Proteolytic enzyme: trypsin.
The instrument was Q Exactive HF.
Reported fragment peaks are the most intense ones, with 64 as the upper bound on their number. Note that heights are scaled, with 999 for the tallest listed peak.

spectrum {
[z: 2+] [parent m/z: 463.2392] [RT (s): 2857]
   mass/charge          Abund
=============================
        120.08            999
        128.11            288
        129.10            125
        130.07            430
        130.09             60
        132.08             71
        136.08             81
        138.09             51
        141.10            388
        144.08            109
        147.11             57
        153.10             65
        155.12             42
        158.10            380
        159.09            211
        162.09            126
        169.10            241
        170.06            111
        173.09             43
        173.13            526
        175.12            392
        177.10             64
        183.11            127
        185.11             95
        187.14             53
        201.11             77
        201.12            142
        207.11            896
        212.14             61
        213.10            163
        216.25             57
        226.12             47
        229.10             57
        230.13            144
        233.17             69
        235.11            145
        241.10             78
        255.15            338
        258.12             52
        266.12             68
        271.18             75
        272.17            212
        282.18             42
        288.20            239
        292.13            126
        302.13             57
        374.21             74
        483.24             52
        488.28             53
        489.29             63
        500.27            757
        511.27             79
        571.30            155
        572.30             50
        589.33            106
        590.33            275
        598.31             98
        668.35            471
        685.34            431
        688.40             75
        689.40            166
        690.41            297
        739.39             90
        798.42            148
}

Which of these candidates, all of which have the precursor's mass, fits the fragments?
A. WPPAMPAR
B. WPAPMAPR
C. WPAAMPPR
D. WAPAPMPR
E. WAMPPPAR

D fits best.

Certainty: confident
Identified fragments:
m/z 159.09: Imm-W
m/z 175.12: y1
m/z 230.13: a2
m/z 255.15: y2-NH3
m/z 258.12: b2
m/z 272.17: y2
m/z 483.24: y4-NH3
m/z 500.27: y4
m/z 571.30: y5
m/z 668.35: y6
m/z 739.39: y7
Likely co-fragmented peptide: VTVSGFISSHQAR, 3+, precursor 463.58. Ions: b2 201.12, y3 374.21, y4 511.27, y5 598.31, y6 685.34, y7 798.42